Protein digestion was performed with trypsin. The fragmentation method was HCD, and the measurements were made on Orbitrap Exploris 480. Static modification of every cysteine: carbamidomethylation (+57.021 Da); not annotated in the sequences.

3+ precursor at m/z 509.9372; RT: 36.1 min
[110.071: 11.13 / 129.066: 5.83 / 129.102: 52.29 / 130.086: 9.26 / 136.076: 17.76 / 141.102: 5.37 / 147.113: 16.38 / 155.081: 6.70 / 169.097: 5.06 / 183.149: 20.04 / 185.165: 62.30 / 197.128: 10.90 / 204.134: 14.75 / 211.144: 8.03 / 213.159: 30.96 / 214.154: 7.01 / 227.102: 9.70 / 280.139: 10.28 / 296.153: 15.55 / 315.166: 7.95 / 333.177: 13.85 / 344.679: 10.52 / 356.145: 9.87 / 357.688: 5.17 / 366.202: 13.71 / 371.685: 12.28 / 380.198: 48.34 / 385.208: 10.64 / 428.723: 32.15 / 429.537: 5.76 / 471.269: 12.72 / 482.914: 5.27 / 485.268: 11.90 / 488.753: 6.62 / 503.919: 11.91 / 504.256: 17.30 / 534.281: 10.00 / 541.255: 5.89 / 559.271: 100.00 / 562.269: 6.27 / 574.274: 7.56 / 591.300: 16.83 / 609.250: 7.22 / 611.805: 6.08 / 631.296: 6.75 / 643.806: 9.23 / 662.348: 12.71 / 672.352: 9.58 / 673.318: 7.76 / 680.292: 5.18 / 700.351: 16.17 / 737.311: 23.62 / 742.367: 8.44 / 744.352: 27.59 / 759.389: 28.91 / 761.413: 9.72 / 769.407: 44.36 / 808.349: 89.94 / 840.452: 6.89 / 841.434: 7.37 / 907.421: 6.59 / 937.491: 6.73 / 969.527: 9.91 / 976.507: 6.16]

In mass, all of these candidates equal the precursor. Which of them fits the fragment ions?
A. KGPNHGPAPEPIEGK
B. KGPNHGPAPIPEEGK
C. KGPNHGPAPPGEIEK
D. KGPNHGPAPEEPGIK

B, peptide KGPNHGPAPIPEEGK. Series b and y, matched ions: 16 for A, 20 for B, 14 for C and 14 for D.

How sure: very strong
Peak identities: 110.071 immonium H; 129.102 y1-H2O; 130.086 y1-NH3; 147.113 y1; 155.081 internal-GP; 169.097 b2-NH3; 183.149 internal-PI-CO; 204.134 y2; 211.144 internal-PI; 227.102 internal-PE; 280.139 y5++; 296.153 b6++; 315.166 y3-H2O; 333.177 y3; 344.679 b7++; 356.145 internal-PEE; 371.685 b8-NH3++; 380.198 b8++; 385.208 y7++; 428.723 b9++; 485.268 b10++; 488.753 y10-H2O++; 504.256 p-NH3+++; 534.281 b5; 559.271 y5; 574.274 b6-NH3; 591.300 b6; 672.352 y6; 700.351 y14++; 742.367 b8-NH3; 759.389 b8; 769.407 y7; 840.452 y8; 937.491 y9; 969.527 b10; 976.507 y10-H2O
Probably mixed in: LVAGAADM(ox)EK [z=2] - 213.159 b2; 609.250 y5; 680.292 y6; 737.311 y7; 808.349 y8; 907.421 y9